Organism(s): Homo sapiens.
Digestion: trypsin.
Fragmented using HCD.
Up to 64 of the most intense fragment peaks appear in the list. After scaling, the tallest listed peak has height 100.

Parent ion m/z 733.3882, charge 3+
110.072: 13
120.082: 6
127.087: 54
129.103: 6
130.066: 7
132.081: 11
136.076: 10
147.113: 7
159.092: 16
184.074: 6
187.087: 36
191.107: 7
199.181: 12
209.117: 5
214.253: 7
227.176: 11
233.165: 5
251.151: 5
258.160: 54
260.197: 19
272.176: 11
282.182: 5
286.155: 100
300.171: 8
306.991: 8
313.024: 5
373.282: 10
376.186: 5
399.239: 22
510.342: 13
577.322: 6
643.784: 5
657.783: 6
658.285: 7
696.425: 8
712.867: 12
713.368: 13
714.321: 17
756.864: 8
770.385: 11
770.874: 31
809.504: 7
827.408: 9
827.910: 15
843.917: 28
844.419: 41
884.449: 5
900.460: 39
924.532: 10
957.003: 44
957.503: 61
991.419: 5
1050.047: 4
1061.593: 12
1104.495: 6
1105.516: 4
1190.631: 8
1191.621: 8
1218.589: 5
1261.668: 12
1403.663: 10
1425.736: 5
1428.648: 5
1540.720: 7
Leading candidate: VWLLFDYAEHDLWHIIK
Assignment confidence: high
Share of listed intensity explained: 67%; Bond coverage: 16 of 16; Order not fixed by the main ion series: none
What each peak is:
110.072: 13 H immonium
120.082: 6 F immonium
127.087: 54 none
129.103: 6 y1-H2O
130.066: 7 none
132.081: 11 none
136.076: 10 Y immonium
147.113: 7 y1
159.092: 16 W immonium
184.074: 6 none
187.087: 36 none
191.107: 7 none
199.181: 12 internal-LL-CO
209.117: 5 none
214.253: 7 none
227.176: 11 internal-LL
233.165: 5 none
251.151: 5 internal-HI
258.160: 54 a2
260.197: 19 y2
272.176: 11 internal-WL-CO
282.182: 5 none
286.155: 100 b2
300.171: 8 internal-WL
306.991: 8 none
313.024: 5 none
373.282: 10 y3
376.186: 5 internal-LFD
399.239: 22 b3
510.342: 13 y4
577.322: 6 none
643.784: 5 none
657.783: 6 none
658.285: 7 none
696.425: 8 y5
712.867: 12 y11²⁺
713.368: 13 y11²⁺+i
714.321: 17 none
756.864: 8 none
770.385: 11 y12²⁺
770.874: 31 none
809.504: 7 y6
827.408: 9 none
827.910: 15 none
843.917: 28 y13²⁺
844.419: 41 y13²⁺+i
884.449: 5 none
900.460: 39 y14²⁺
924.532: 10 y7
957.003: 44 y15²⁺
957.503: 61 y15²⁺+i
991.419: 5 none
1050.047: 4 y16²⁺
1061.593: 12 y8
1104.495: 6 none
1105.516: 4 none
1190.631: 8 y9
1191.621: 8 none
1218.589: 5 none
1261.668: 12 y10
1403.663: 10 none
1425.736: 5 none
1428.648: 5 none
1540.720: 7 none